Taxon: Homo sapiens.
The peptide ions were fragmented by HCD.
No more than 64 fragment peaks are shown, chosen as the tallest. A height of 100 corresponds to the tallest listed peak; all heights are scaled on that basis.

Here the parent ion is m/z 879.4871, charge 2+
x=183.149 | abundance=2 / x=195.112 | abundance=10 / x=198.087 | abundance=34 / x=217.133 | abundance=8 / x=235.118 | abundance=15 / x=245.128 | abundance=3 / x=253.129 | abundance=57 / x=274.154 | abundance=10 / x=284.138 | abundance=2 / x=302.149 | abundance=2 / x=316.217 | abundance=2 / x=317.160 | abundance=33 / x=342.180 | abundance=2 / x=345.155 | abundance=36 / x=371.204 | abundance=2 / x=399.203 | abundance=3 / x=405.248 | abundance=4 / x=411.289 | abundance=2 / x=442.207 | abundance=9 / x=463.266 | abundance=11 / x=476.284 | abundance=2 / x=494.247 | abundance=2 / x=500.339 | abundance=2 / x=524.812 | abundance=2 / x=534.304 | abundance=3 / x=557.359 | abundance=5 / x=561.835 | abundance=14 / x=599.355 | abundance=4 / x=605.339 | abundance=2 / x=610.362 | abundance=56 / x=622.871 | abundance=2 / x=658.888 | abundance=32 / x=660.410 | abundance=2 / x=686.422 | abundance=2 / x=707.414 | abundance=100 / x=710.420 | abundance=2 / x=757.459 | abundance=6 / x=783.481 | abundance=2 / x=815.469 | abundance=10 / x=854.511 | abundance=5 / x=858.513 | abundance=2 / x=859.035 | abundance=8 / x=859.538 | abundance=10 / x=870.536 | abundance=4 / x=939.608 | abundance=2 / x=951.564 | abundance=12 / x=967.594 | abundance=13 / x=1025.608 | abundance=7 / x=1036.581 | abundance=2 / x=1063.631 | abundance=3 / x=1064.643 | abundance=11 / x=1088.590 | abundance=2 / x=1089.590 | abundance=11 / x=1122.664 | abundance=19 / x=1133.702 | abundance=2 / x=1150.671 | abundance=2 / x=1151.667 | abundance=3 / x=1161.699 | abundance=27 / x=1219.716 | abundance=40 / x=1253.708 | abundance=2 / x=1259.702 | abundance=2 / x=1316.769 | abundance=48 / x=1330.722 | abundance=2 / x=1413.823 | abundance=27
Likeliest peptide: [Carbamyl]-GPFPPPPPLPLAAPLPH (confident, 99%)
Molecular formula: C87H128N20O19; Error: -3.9 ppm; Protein: FH1/FH2 domain-containing protein 1 (FHOD1, Q9Y613); Neutral mass: 1756.960 Da; Residues the ladder does not order: G1-P2, P8-L9, P10-L11, P14-L15, P16-H17
Peak labels:
m/z 195.11: int(PP)
m/z 198.09: b2
m/z 217.13: int(PF-CO)
m/z 235.12: y2-H2O
m/z 245.13: int(PF)
m/z 253.13: y2
m/z 317.16: a3
m/z 342.18: int(PFP)
m/z 345.16: b3
m/z 405.25: int(PPPL)
m/z 442.21: b4
m/z 463.27: y4
m/z 534.30: y5
m/z 561.84: y11++
m/z 599.36: int(PPPPPL)
m/z 605.34: y6
m/z 610.36: y12++
m/z 658.89: y13++
m/z 707.41: y14++
m/z 815.47: y8
m/z 1025.61: y10
m/z 1122.66: y11
m/z 1219.72: y12
m/z 1316.77: y13
m/z 1413.82: y14